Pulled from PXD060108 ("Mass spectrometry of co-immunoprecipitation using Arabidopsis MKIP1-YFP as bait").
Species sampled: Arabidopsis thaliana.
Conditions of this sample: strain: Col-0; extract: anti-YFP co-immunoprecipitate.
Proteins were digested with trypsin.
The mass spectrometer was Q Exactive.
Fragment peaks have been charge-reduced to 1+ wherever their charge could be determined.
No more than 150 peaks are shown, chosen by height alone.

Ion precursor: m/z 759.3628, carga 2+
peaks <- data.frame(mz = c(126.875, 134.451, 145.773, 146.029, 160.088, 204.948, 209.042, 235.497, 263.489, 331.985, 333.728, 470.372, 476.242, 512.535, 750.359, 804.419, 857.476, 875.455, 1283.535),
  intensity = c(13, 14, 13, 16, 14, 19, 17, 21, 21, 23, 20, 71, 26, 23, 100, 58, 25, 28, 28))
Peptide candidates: {"QQEQEATGVATNNK": 0.60}
Precursor neutral mass: 1516.711 Da
Peak labels:
750.359 parent-H2O++
804.419 y_8+
875.455 y_9+
476.242 y_4+